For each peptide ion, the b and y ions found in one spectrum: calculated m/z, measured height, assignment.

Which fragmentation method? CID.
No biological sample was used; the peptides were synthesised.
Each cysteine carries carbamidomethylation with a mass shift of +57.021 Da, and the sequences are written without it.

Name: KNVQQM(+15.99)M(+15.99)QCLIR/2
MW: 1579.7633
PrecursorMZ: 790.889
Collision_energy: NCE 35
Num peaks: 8
561.318 87 y4
689.376 43 y5
726.841 999 y11^2
745.366 43 b6
836.412 43 y6
983.447 87 y7
1111.506 87 y8
1239.564 87 y9

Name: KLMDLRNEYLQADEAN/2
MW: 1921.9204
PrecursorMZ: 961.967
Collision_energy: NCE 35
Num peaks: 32
373.227 20 b3
448.167 20 y4
488.254 230 b4
519.205 40 y5
582.298 10 b9^2
601.338 30 b5
638.840 50 b10^2
647.263 80 y6
702.869 200 b11^2
718.344 10 y12^2
738.387 220 b12^2
757.439 80 b6
760.347 70 y7
775.858 30 y13^2
795.901 809 b13^2
860.422 529 b14^2
871.482 50 b7
895.941 999 b15^2
897.920 80 y15^2
923.411 60 y8
1000.524 190 b8
1163.588 270 b9
1166.496 10 y10
1276.672 440 b10
1322.597 40 y11
1404.730 290 b11
1435.681 330 y12
1475.767 90 b12
1550.708 40 y13
1590.794 60 b13
1681.749 30 y14
1794.833 20 y15

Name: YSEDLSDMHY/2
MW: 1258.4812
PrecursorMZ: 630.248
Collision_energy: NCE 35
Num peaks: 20
251.103 210 b2
319.140 70 y2
380.145 40 b3
383.165 10 y6^2
450.181 240 y3
495.172 210 b4
505.200 30 y8^2
539.711 170 b9^2
548.716 60 y9^2
565.208 330 y4
608.256 310 b5
652.240 999 y5
695.288 70 b6
765.324 350 y6
810.315 110 b7
880.351 490 y7
941.356 20 b8
1009.393 629 y8
1078.415 80 b9
1096.425 190 y9

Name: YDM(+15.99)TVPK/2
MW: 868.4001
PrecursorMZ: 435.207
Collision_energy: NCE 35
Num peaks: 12
147.113 60 y1
244.166 999 y2
279.098 240 b2
296.162 20 y5^2
343.234 100 y3
426.133 649 b3
444.282 130 y4
527.181 110 b4
591.317 559 y5
626.249 260 b5
706.344 320 y6
723.302 30 b6

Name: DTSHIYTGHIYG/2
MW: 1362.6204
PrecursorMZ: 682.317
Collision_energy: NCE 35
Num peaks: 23
239.103 30 y2
352.187 20 y3
409.688 20 b7^2
441.173 70 b4
462.235 20 y8^2
489.246 20 y4
506.728 999 b9^2
530.764 60 y9^2
546.267 40 y5
554.257 200 b5
563.270 839 b10^2
574.280 50 y10^2
624.804 50 y11^2
644.801 470 b11^2
647.315 60 y6
717.320 50 b6
810.378 150 y7
818.368 50 b7
875.389 100 b8
923.462 70 y8
1012.448 220 b9
1060.521 10 y9
1125.532 100 b10

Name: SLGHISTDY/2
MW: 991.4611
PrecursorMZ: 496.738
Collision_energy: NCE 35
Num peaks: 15
182.081 320 y1
201.123 70 b2
297.108 190 y2
298.164 20 b6^2
395.204 50 b4
398.156 90 y3
406.201 250 b8^2
453.222 40 y8^2
485.188 180 y4
508.288 100 b5
595.320 130 b6
598.272 50 y5
696.367 200 b7
792.352 290 y7
811.394 999 b8

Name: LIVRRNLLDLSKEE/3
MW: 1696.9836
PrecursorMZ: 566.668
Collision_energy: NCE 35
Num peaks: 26
227.175 10 b2
241.676 10 b4^2
277.103 20 y2
319.727 20 b5^2
376.748 30 b6^2
405.198 20 y3
433.290 20 b7^2
473.758 60 y8^2
482.345 30 b4
489.832 40 b8^2
492.230 30 y4
530.780 40 y9^2
547.346 559 b9^2
603.888 160 b10^2
605.314 110 y5
638.446 200 b5
647.404 390 b11^2
686.881 20 y11^2
711.451 999 b12^2
720.341 80 y6
736.415 20 y12^2
752.489 20 b6
775.972 270 b13^2
792.957 20 y13^2
833.425 30 y7
946.509 30 y8

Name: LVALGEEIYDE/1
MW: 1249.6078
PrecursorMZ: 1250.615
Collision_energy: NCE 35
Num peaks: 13
426.151 30 y3
539.235 30 y4
583.345 60 b6
668.277 60 y5
712.388 539 b7
797.320 140 y6
825.472 999 b8
854.341 160 y7
967.425 430 y8
988.535 759 b9
1038.463 450 y9
1103.562 889 b10
1137.531 20 y10